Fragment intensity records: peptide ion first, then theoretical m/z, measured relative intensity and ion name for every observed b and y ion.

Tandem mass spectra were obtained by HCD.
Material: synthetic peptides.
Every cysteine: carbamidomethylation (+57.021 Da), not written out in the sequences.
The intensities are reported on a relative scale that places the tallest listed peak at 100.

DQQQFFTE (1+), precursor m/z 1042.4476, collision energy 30
mz 794.35 | relInt 10 | ann b6
mz 671.30 | relInt 5 | ann y5
mz 647.28 | relInt 74 | ann b5
mz 500.21 | relInt 95 | ann b4
mz 372.15 | relInt 100 | ann b3
mz 249.11 | relInt 21 | ann y2
mz 244.09 | relInt 96 | ann b2

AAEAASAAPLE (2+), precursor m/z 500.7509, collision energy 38
mz 643.30 | relInt 10 | ann b8
mz 572.27 | relInt 23 | ann b7
mz 501.23 | relInt 21 | ann b6
mz 500.27 | relInt 10 | ann y5
mz 429.23 | relInt 11 | ann y4
mz 414.20 | relInt 15 | ann b5
mz 358.20 | relInt 100 | ann y3
mz 343.16 | relInt 30 | ann b4
mz 272.12 | relInt 55 | ann b3
mz 261.14 | relInt 43 | ann y2
mz 148.06 | relInt 83 | ann y1
mz 143.08 | relInt 50 | ann b2

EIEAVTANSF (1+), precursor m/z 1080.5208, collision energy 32
mz 714.37 | relInt 7 | ann b7
mz 643.33 | relInt 15 | ann b6
mz 542.28 | relInt 24 | ann b5
mz 539.25 | relInt 10 | ann y5
mz 443.21 | relInt 100 | ann b4
mz 372.18 | relInt 71 | ann b3
mz 367.16 | relInt 15 | ann y3
mz 253.12 | relInt 10 | ann y2
mz 243.13 | relInt 49 | ann b2

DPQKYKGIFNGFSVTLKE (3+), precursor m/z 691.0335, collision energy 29
mz 1141.59 | relInt 11 | ann y10
mz 994.52 | relInt 20 | ann y9
mz 930.50 | relInt 25 | ann b8
mz 930.01 | relInt 6 | ann y16²⁺
mz 898.47 | relInt 16 | ann b16²⁺
mz 880.48 | relInt 35 | ann y8
mz 865.98 | relInt 21 | ann y15²⁺
mz 841.93 | relInt 22 | ann b15²⁺
mz 823.46 | relInt 18 | ann y7
mz 817.42 | relInt 6 | ann b7
mz 801.93 | relInt 11 | ann y14²⁺
mz 791.41 | relInt 7 | ann b14²⁺
mz 760.40 | relInt 6 | ann b6
mz 741.87 | relInt 17 | ann b13²⁺
mz 720.40 | relInt 8 | ann y13²⁺
mz 698.36 | relInt 10 | ann b12²⁺
mz 676.39 | relInt 51 | ann y6
mz 632.30 | relInt 14 | ann b5
mz 627.84 | relInt 5 | ann y11²⁺
mz 624.82 | relInt 5 | ann b11²⁺
mz 596.31 | relInt 10 | ann b10²⁺
mz 589.36 | relInt 14 | ann y5
mz 571.30 | relInt 5 | ann y10²⁺
mz 539.29 | relInt 19 | ann b9²⁺
mz 490.29 | relInt 32 | ann y4
mz 469.24 | relInt 15 | ann b4
mz 465.76 | relInt 9 | ann b8²⁺
mz 389.24 | relInt 20 | ann y3
mz 341.15 | relInt 14 | ann b3
mz 276.16 | relInt 100 | ann y2
mz 213.09 | relInt 20 | ann b2
mz 148.06 | relInt 63 | ann y1

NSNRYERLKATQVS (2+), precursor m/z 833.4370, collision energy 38
mz 1194.65 | relInt 44 | ann y10
mz 1033.52 | relInt 67 | ann b8
mz 920.43 | relInt 19 | ann b7
mz 902.54 | relInt 39 | ann y8
mz 780.92 | relInt 61 | ann b13²⁺
mz 764.33 | relInt 57 | ann b6
mz 731.38 | relInt 100 | ann b12²⁺
mz 675.88 | relInt 85 | ann y11²⁺
mz 667.35 | relInt 47 | ann b11²⁺
mz 581.31 | relInt 45 | ann b9²⁺
mz 472.23 | relInt 43 | ann b4
mz 460.72 | relInt 20 | ann b7²⁺
mz 202.08 | relInt 35 | ann b2
mz 106.05 | relInt 9 | ann y1

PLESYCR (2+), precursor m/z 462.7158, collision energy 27
mz 827.37 | relInt 51 | ann y6
mz 714.29 | relInt 100 | ann y5
mz 585.24 | relInt 30 | ann y4
mz 498.21 | relInt 5 | ann y3
mz 427.22 | relInt 1 | ann b4
mz 340.19 | relInt 6 | ann b3
mz 335.15 | relInt 2 | ann y2
mz 211.14 | relInt 25 | ann b2
mz 175.12 | relInt 3 | ann y1

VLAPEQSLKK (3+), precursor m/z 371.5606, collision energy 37
mz 900.51 | relInt 2 | ann y8
mz 829.48 | relInt 28 | ann y7
mz 732.43 | relInt 77 | ann y6
mz 603.38 | relInt 40 | ann y5
mz 475.32 | relInt 49 | ann y4
mz 450.76 | relInt 3 | ann y8²⁺
mz 415.24 | relInt 85 | ann y7²⁺
mz 388.29 | relInt 24 | ann y3
mz 284.20 | relInt 9 | ann b3
mz 275.21 | relInt 84 | ann y2
mz 238.17 | relInt 1 | ann y4²⁺
mz 213.16 | relInt 90 | ann b2
mz 147.11 | relInt 100 | ann y1

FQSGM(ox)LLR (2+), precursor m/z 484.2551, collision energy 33
mz 820.43 | relInt 10 | ann y7
mz 692.38 | relInt 100 | ann y6
mz 605.34 | relInt 21 | ann y5
mz 548.32 | relInt 3 | ann y4
mz 401.29 | relInt 13 | ann y3
mz 363.17 | relInt 3 | ann b3
mz 303.18 | relInt 5 | ann y5²⁺
mz 288.20 | relInt 11 | ann y2
mz 276.13 | relInt 32 | ann b2
mz 175.12 | relInt 38 | ann y1

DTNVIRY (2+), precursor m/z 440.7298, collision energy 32
mz 699.38 | relInt 5 | ann b6
mz 664.38 | relInt 100 | ann y5
mz 550.33 | relInt 49 | ann y4
mz 451.27 | relInt 76 | ann y3
mz 338.18 | relInt 40 | ann y2
mz 331.12 | relInt 8 | ann b3
mz 217.08 | relInt 24 | ann b2
mz 182.08 | relInt 100 | ann y1

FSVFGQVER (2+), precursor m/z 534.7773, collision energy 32
mz 921.48 | relInt 24 | ann y8
mz 834.45 | relInt 33 | ann y7
mz 735.38 | relInt 100 | ann y6
mz 588.31 | relInt 65 | ann y5
mz 531.29 | relInt 6 | ann y4
mz 417.73 | relInt 1 | ann y7²⁺
mz 403.23 | relInt 5 | ann y3
mz 368.19 | relInt 5 | ann y6²⁺
mz 334.18 | relInt 4 | ann b3
mz 304.16 | relInt 3 | ann y2
mz 235.11 | relInt 23 | ann b2
mz 175.12 | relInt 8 | ann y1

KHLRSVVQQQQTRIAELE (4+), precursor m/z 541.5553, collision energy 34
mz 1076.63 | relInt 2 | ann b9
mz 959.52 | relInt 2 | ann y8
mz 952.03 | relInt 50 | ann b16²⁺
mz 948.57 | relInt 5 | ann b8
mz 887.51 | relInt 9 | ann b15²⁺
mz 851.99 | relInt 2 | ann b14²⁺
mz 831.46 | relInt 4 | ann y7
mz 814.93 | relInt 2 | ann y14²⁺
mz 795.45 | relInt 7 | ann b13²⁺
mz 730.41 | relInt 1 | ann y6
mz 721.45 | relInt 3 | ann b6
mz 717.40 | relInt 2 | ann b12²⁺
mz 666.88 | relInt 3 | ann b11²⁺
mz 635.03 | relInt 15 | ann b16³⁺
mz 602.85 | relInt 7 | ann b10²⁺
mz 592.01 | relInt 14 | ann b15³⁺
mz 538.82 | relInt 15 | ann b9²⁺
mz 530.64 | relInt 18 | ann b13³⁺
mz 474.79 | relInt 21 | ann b8²⁺
mz 410.76 | relInt 17 | ann b7²⁺
mz 361.23 | relInt 6 | ann b6²⁺
mz 266.16 | relInt 4 | ann b2
mz 261.14 | relInt 19 | ann y2
mz 148.06 | relInt 100 | ann y1

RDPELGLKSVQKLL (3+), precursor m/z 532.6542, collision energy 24
mz 815.53 | relInt 3 | ann y7
mz 781.42 | relInt 30 | ann b7
mz 732.93 | relInt 10 | ann b13²⁺
mz 687.44 | relInt 18 | ann y6
mz 676.39 | relInt 100 | ann b12²⁺
mz 668.34 | relInt 20 | ann b6
mz 662.91 | relInt 10 | ann y12²⁺
mz 612.34 | relInt 33 | ann b11²⁺
mz 611.31 | relInt 10 | ann b5
mz 600.41 | relInt 5 | ann y5
mz 549.87 | relInt 50 | ann y10²⁺
mz 548.31 | relInt 10 | ann b10²⁺
mz 501.34 | relInt 5 | ann y4
mz 498.78 | relInt 10 | ann b9²⁺
mz 498.23 | relInt 43 | ann b4
mz 493.32 | relInt 5 | ann y9²⁺
mz 455.26 | relInt 3 | ann b8²⁺
mz 408.27 | relInt 10 | ann y7²⁺
mz 391.21 | relInt 5 | ann b7²⁺
mz 373.28 | relInt 10 | ann y3
mz 334.67 | relInt 8 | ann b6²⁺
mz 306.16 | relInt 3 | ann b5²⁺
mz 272.14 | relInt 20 | ann b2
mz 245.19 | relInt 47 | ann y2
mz 132.10 | relInt 8 | ann y1